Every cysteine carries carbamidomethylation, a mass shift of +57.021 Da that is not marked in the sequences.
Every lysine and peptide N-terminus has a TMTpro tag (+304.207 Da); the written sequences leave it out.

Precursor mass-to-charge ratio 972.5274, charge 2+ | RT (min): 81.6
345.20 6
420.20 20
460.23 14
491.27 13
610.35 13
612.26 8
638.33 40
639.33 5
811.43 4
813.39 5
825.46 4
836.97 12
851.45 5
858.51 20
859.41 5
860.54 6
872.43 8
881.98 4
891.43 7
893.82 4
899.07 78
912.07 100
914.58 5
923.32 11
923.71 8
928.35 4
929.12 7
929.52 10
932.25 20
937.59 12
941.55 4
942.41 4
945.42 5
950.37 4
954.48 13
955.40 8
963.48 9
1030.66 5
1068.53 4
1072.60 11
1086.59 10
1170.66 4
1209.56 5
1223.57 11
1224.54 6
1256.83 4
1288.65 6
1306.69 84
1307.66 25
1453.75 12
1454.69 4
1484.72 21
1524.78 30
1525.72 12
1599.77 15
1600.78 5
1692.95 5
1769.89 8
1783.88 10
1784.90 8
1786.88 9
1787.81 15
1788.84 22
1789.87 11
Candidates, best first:
#1 DAFPHTIGLLDDAVR: 99%
Calculated mass: 1943.0437 Da; Precursor error: -1.8 ppm; Share of listed intensity explained: 49%; Bonds covered: 10 of 14; Taxon: Streptomyces formicae; Observed mass: 1943.040 Da
Identified fragments: {"y3": 345.20, "b1": 420.20, "y4": 460.23, "b2": 491.27, "a3": 610.35, "b3": 638.33, "b3 isotope": 639.33, "y8": 858.51, "y8 isotope": 859.41, "b5": 872.43, "a6": 945.42, "y9-NH3": 954.48, "prec-H2O^2": 963.48, "b7-H2O": 1068.53, "y10": 1072.60, "b7": 1086.59, "y11": 1209.56, "b9": 1256.83, "y12-H2O": 1288.65, "y12": 1306.69, "y12 isotope": 1307.66, "y13": 1453.75, "y13 isotope": 1454.69, "b11": 1484.72, "y14": 1524.78, "y14 isotope": 1525.72, "b12": 1599.77, "b12 isotope": 1600.78, "b14": 1769.89}

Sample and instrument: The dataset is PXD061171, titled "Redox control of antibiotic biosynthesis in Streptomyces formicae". Species sampled: Streptomyces formicae. The sample: material: whole-cell biomass; medium: SFM agar; time: 5 days growth. The digest was prepared with trypsin. Instrument: Orbitrap Eclipse; fragmentation: CID. Fragment m/z values are accurate only to about 0.5.